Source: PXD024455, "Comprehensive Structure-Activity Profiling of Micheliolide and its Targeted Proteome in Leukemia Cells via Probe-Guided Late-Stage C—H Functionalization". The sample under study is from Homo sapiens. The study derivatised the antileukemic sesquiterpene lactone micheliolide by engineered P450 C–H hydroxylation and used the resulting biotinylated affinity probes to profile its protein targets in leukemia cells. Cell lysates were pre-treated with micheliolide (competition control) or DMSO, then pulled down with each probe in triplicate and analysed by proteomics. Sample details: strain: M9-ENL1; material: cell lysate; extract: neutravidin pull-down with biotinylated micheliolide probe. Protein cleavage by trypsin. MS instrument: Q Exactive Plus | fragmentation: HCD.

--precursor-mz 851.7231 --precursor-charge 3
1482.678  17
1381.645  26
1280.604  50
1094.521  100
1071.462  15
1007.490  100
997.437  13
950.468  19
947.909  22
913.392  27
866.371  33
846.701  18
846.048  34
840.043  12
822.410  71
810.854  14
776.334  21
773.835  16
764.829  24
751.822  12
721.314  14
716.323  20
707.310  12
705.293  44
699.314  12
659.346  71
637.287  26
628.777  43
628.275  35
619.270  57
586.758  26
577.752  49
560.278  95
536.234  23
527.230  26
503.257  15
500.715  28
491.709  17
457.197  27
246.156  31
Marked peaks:
- y2+, 246.16
- y5+, 503.26
- y6+, 560.28
- y7+, 659.35
- y8+, 822.41
- y9+, 950.47
- y10+, 1007.49
- y11+, 1094.52
- y12+, 1280.60
- y13+, 1381.65
- y14+, 1482.68
- b5+, 705.29
- b6+, 776.33
- b7+, 913.39
- b7++, 457.20
- b8++, 500.72
- b9+, 1071.46
- b9++, 536.23
- b10++, 586.76
- b11++, 637.29
- b13++, 773.84
- b15++, 866.37
- b16++, 947.91
- b17++, 997.44
- b8-H2O++, 491.71
- b9-H2O++, 527.23
- b10-H2O++, 577.75
- b11-H2O++, 628.28
- b11-NH3++, 628.78
- b12-H2O++, 721.31
- b13-H2O++, 764.83
- precursor-NH3+++, 846.05
Candidate sequences:
  [Carbamyl]-NNYRNAHSATTWSGQYVGGAEAR (confidence 85%)
  something unlisted (confidence 15%)
Modifications: carbamylation on the N-terminus
Monoisotopic mass: 2552.1541 Da
Matched intensity: 88%
Protein: Streptavidin (P22629)
Protein positions: 105-127
Organism: Streptomyces avidinii
Observed mass: 2552.147 Da
Order taken from the database: N1-N5, G19-E21, A22-R23